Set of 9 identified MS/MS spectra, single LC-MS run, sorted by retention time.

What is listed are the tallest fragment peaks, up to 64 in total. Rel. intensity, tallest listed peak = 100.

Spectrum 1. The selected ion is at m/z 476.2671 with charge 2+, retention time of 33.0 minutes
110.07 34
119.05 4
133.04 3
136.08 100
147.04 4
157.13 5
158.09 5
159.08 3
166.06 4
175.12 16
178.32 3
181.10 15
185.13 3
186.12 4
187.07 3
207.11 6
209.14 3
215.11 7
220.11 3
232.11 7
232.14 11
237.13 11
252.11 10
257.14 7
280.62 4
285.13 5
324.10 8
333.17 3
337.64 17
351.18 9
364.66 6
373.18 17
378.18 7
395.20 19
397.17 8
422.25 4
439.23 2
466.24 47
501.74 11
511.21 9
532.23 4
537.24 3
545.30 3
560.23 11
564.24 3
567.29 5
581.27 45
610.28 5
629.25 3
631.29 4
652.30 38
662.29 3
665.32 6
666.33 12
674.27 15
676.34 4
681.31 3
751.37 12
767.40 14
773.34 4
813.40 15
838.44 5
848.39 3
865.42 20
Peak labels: 175.12 [y1 +R] | 439.23 [y3 +YT] | 567.29 [y4 +Q] | 767.40 [y6 +SL] | 838.44 [y7 +A] | 185.13 [b2 +LA] | 158.09 [y1-NH3] | 157.13 [a2] | 136.08 [immonium Y]
Possible identities:
  LASLQYTR (99%)
Formula: C42H70N12O13
Explained intensity: 23%
Cleavages seen: 5 of 7
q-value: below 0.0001
Likely also present: YC[+57.0215]VHNVADAYGR, charge 3, m/z 475.55; its peaks: 232.14 [y2] | 324.10 [b2] | 395.20 [y3] | 466.24 [y4] | 560.23 [b4] | 581.27 [y5] | 652.30 [y6] | 674.27 [b5] | 751.37 [y7] | 773.34 [b6] | 865.42 [y8]

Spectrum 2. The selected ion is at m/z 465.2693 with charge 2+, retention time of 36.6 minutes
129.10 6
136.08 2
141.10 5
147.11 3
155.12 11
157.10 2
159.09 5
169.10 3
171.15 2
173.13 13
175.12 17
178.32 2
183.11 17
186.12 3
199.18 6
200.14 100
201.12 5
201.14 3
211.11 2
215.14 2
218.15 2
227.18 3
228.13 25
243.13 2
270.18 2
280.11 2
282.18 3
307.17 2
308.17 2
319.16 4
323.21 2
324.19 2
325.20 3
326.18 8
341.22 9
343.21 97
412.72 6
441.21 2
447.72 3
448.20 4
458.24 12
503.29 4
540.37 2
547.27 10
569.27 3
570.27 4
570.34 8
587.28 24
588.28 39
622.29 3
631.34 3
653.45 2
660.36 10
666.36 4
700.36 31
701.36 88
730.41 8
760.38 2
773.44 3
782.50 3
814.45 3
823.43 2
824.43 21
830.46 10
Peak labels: 147.11 [y1 +K] | 319.16 [y3 +GD] | 448.20 [y4 +E] | 547.27 [y5 +V] | 660.36 [y6 +I] | 773.44 [y7 +I] | 830.46 [y8 +G] | 157.10 [b2 +VG] | 270.18 [b3 +I] | 129.10 [a2]
Possible identities:
  VGIIVEGDK (90%)
Formula: C41H72N10O14
Explained intensity: 8%
Cleavages seen: 7 of 8
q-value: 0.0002
Likely also present: NLLEDPAR, charge 2, m/z 464.25; its peaks: 175.12 [y1] | 228.13 [b2] | 341.22 [b3] | 343.21 [y3] | 458.24 [y4] | 587.28 [y5] | 700.36 [y6]

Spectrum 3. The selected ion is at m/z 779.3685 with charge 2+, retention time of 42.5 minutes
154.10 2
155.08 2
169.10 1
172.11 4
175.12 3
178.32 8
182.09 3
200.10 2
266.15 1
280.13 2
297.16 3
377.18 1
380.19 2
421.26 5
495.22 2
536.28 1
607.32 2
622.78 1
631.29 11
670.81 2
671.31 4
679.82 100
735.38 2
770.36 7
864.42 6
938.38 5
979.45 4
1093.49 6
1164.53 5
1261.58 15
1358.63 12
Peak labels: 175.12 [y1 +R] | 421.26 [y3 +FV] | 536.28 [y4 +D] | 607.32 [y5 +A] | 735.38 [y6 +Q] | 864.42 [y7 +E] | 979.45 [y8 +D] | 1093.49 [y9 +N] | 1164.53 [y10 +A] | 1261.58 [y11 +P] | 631.29 [y11++] | 1358.63 [y12 +P] | 679.82 [y12++] | 200.10 [b2 +QA] | 297.16 [b3 +P] | 622.78 [y11-NH3++] | 670.81 [y12-H2O++] | 671.31 [y12-NH3++] | 182.09 [b2-H2O] | 280.13 [b3-NH3] | 377.18 [b4-NH3] | 172.11 [a2] | 770.36 [parent-H2O++] | 169.10 [int(AP)] | 266.15 [int(APP)] | 380.19 [int(PPAN)] | 495.22 [int(PPAND)]
Possible identities:
  QAPPANDEQADFVR (99%)
Formula: C66H100N20O24
Explained intensity: 93%
Cleavages seen: 11 of 13
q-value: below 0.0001

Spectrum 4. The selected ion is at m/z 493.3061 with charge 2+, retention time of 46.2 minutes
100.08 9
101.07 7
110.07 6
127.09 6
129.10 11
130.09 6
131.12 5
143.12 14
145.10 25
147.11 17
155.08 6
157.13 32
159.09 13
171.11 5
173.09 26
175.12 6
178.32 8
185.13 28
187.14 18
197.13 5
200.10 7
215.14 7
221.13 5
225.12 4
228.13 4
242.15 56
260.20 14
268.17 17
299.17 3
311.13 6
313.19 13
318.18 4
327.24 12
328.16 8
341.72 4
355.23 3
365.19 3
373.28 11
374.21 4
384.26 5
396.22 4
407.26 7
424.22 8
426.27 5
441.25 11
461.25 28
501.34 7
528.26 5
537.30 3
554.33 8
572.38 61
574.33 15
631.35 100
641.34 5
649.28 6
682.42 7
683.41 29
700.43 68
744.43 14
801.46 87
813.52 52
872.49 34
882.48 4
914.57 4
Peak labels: 147.11 [y1 +K] | 260.20 [y2 +L] | 373.28 [y3 +I] | 501.34 [y4 +Q] | 572.38 [y5 +A] | 700.43 [y6 +Q] | 813.52 [y7 +L] | 407.26 [y7++] | 914.57 [y8 +T] | 173.09 [b2 +AT] | 129.10 [y1-H2O] | 130.09 [y1-NH3] | 683.41 [y6-NH3] | 155.08 [b2-H2O] | 268.17 [b3-H2O] | 396.22 [b4-H2O] | 145.10 [a2] | 313.19 [int(LQA)] | 328.16 [int(QAQ)] | 426.27 [int(AQIL)] | 441.25 [int(LQAQ)] | 101.07 [immonium Q]
Possible identities:
  ATLQAQILK (99%)
Formula: C44H80N12O13
Explained intensity: 40%
Cleavages seen: 8 of 8
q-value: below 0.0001
Likely also present: LAGLGLSQAR, charge 2, m/z 493.29; its peaks: 175.12 [y1] | 185.13 [b2] | 242.15 [b3] | 355.23 [b4] | 374.21 [y3] | 461.25 [y4] | 574.33 [y5] | 631.35 [y6] | 744.43 [y7] | 801.46 [y8] | 872.49 [y9]

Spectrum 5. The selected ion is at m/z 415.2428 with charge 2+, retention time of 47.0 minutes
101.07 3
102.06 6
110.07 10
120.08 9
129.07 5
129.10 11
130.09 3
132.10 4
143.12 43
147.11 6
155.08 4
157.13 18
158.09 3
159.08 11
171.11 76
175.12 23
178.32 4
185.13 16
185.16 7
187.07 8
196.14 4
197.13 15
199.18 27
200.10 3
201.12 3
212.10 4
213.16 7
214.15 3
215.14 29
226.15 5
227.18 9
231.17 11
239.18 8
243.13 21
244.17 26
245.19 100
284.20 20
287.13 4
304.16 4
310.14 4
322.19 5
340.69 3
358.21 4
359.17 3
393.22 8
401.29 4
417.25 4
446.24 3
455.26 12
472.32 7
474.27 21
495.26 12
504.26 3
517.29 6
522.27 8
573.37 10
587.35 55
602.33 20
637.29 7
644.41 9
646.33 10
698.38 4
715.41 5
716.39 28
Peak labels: 175.12 [y1 +R] | 304.16 [y2 +E] | 417.25 [y3 +I] | 474.27 [y4 +G] | 587.35 [y5 +L] | 716.39 [y6 +E] | 243.13 [b2 +IE] | 158.09 [y1-NH3] | 287.13 [y2-NH3] | 698.38 [y6-H2O] | 215.14 [a2] | 284.20 [int(LGI)] | 102.06 [immonium E]
Possible identities:
  IELGIER (98%)
Formula: C36H64N10O12
Explained intensity: 27%
Cleavages seen: 6 of 6
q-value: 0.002
Likely also present: KGPPDLDEAFR, charge 3, m/z 415.55; its peaks: 322.19 [y2] | 393.22 [y3] | 495.26 [b5] | 522.27 [y4] | 637.29 [y5]

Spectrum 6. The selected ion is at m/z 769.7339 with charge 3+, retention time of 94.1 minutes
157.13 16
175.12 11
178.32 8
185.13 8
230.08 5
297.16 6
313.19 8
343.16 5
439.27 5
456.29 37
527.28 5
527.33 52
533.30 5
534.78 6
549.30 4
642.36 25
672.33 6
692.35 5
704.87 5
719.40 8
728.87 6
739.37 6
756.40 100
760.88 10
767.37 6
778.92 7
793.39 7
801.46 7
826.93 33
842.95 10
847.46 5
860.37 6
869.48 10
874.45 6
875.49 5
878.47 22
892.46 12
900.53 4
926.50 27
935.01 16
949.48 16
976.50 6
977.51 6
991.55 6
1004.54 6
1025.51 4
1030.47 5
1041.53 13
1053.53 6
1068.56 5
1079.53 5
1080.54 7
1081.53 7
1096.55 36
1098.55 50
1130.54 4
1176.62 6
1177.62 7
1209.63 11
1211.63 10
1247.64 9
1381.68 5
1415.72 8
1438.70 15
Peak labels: 175.12 [y1 +R] | 456.29 [y4 +PAL] | 527.33 [y5 +A] | 642.36 [y6 +D] | 756.40 [y7 +N] | 869.48 [y8 +I] | 926.50 [y9 +G] | 1041.53 [y10 +D] | 1098.55 [y11 +G] | 1211.63 [y12 +L] | 1415.72 [y14 +GF] | 185.13 [b2 +AL] | 313.19 [b3 +Q] | 692.35 [b7] | 793.39 [b8 +T] | 892.46 [b9 +V] | 949.48 [b10 +G] | 1096.55 [b11 +F] | 1209.63 [b12 +L] | 1381.68 [b14 +GD] | 1438.70 [b15 +G] | 439.27 [y4-NH3] | 739.37 [y7-NH3] | 1080.54 [y11-H2O] | 1081.53 [y11-NH3] | 1053.53 [y21-NH3++] | 874.45 [b9-H2O] | 1079.53 [b11-NH3] | 157.13 [a2] | 1068.56 [a11] | 230.08 [int(ND)] | 343.16 [int(IND)]
Possible identities:
  ALQANGHTVGFLGDGINDAPALR (99%)
Formula: C100H159N31O32
Explained intensity: 68%
Cleavages seen: 16 of 22
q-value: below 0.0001

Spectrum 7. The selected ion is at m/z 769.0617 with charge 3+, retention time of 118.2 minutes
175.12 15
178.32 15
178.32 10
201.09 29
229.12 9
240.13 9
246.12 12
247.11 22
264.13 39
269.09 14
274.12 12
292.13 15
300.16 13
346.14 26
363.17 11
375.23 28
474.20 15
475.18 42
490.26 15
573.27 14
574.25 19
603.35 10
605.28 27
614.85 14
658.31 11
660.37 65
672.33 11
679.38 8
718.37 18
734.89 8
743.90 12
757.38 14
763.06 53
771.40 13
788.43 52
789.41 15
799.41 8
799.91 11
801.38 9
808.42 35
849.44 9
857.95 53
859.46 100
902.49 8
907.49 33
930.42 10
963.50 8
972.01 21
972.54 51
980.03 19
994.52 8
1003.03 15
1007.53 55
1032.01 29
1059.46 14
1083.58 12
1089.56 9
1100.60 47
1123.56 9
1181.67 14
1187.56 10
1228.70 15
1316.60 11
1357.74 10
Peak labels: 175.12 [y1 +R] | 375.23 [y3 +SL] | 490.26 [y4 +D] | 603.35 [y5 +L] | 660.37 [y6 +G] | 788.43 [y7 +Q] | 859.46 [y8 +A] | 972.54 [y9 +L] | 1100.60 [y10 +Q] | 1228.70 [y11 +K] | 614.85 [y11++] | 1357.74 [y12 +E] | 679.38 [y12++] | 743.90 [y13++ +E] | 808.42 [y14++ +E] | 857.95 [y15++ +V] | 907.49 [y16++ +V] | 972.01 [y17++ +E] | 1007.53 [y18++ +A] | 292.13 [b2 +QY] | 363.17 [b3 +A] | 771.40 [y7-NH3] | 1083.58 [y10-NH3] | 734.89 [y13-H2O++] | 799.41 [y14-H2O++] | 799.91 [y14-NH3++] | 849.44 [y15-NH3++] | 963.50 [y17-NH3++] | 274.12 [b2-H2O] | 346.14 [b3-NH3] | 474.20 [b4-H2O] | 475.18 [b4-NH3] | 573.27 [b5-H2O] | 574.25 [b5-NH3] | 672.33 [b6-H2O] | 801.38 [b7-H2O] | 930.42 [b8-H2O] | 1059.46 [b9-H2O] | 1187.56 [b10-H2O] | 1316.60 [b11-NH3] | 658.31 [b11-H2O++] | 264.13 [a2] | 763.06 [parent-H2O+++] | 201.09 [int(AE)] | 229.12 [int(EV)] | 300.16 [int(AEV)]
Possible identities:
  QYAEVVEEEKQLAQGLDSLR (99%)
Formula: C99H161N27O36
Explained intensity: 80%
Cleavages seen: 17 of 19
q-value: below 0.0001

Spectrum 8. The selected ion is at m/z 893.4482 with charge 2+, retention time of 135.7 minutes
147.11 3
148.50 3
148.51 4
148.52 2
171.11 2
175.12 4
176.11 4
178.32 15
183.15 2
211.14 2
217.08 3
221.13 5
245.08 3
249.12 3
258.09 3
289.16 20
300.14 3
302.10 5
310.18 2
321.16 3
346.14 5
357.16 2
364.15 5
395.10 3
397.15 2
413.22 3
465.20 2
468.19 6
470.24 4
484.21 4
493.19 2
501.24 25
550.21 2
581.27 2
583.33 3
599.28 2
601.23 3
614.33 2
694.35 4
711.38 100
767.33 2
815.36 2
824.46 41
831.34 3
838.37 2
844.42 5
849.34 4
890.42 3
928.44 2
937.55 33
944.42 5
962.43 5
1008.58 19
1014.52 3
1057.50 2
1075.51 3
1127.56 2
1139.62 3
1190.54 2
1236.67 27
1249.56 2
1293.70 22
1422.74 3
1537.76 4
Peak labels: 175.12 [y1 +R] | 289.16 [y2 +N] | 501.24 [y4 +PD] | 614.33 [y5 +L] | 711.38 [y6 +P] | 824.46 [y7 +L] | 937.55 [y8 +L] | 1008.58 [y9 +A] | 1139.62 [y10 +M] | 1236.67 [y11 +P] | 1293.70 [y12 +G] | 1422.74 [y13 +E] | 1537.76 [y14 +D] | 249.12 [b2 +FT] | 364.15 [b3 +D] | 493.19 [b4 +E] | 550.21 [b5 +G] | 849.34 [b8 +PMA] | 962.43 [b9 +L] | 1075.51 [b10 +L] | 484.21 [y4-NH3] | 694.35 [y6-NH3] | 346.14 [b3-H2O] | 831.34 [b8-H2O] | 944.42 [b9-H2O] | 1057.50 [b10-H2O] | 221.13 [a2] | 465.20 [a4] | 183.15 [int(LP-CO)] | 211.14 [int(LP)] | 217.08 [int(TD)] | 245.08 [int(DE)] | 300.14 [int(PMA)] | 302.10 [int(DEG)] | 357.16 [int(GPMA)] | 413.22 [int(PMAL)]
Possible identities:
  FTDEGPMALLPLPDNR (99%)
Formula: C79H124N20O25S
Explained intensity: 81%
Cleavages seen: 13 of 15
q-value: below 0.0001

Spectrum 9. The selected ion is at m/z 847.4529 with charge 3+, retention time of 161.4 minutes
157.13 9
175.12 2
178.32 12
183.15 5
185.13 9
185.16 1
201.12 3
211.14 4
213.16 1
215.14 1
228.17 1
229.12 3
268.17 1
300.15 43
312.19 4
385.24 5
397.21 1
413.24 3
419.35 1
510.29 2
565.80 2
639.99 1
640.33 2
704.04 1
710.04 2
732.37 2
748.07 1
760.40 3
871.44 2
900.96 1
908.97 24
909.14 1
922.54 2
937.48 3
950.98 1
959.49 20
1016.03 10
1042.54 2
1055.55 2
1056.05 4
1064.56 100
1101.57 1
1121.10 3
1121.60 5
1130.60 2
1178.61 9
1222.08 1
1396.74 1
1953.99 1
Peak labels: 175.12 [y1 +R] | 732.37 [y6] | 1130.60 [y9 +IRE] | 565.80 [y9++] | 760.40 [y12++ +FLE] | 908.97 [y15++ +PAE] | 959.49 [y16++ +T] | 1016.03 [y17++ +I] | 1064.56 [y18++ +P] | 1121.10 [y19++ +L] | 1178.61 [y20++ +D] | 185.13 [b2 +AL] | 300.15 [b3 +D] | 413.24 [b4 +L] | 510.29 [b5 +P] | 950.98 [y16-NH3++] | 1055.55 [y18-H2O++] | 1056.05 [y18-NH3++] | 157.13 [a2] | 385.24 [a4] | 183.15 [int(LP-CO)] | 201.12 [int(LD-CO)] | 211.14 [int(LP)] | 215.14 [int(IT)] | 229.12 [int(LD)] | 312.19 [int(PIT)] | 1121.60 [y19++ 13C]
Possible identities:
  ALDLPITPAEFLEIREPLMSER (90%)
Formula: C114H186N28O35S
Explained intensity: 87%
Cleavages seen: 10 of 21
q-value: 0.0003

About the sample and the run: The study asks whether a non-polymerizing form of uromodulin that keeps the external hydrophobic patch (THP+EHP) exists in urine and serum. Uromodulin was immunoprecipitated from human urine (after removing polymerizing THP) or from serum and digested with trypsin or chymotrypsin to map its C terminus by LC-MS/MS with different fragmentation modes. Recorded for this sample: organism: Homo sapiens; method: Orbitrap Fusion Lumos, trypsin digest, EThcD. Proteins were subjected to digestion with trypsin. Ions fragmented via HCD.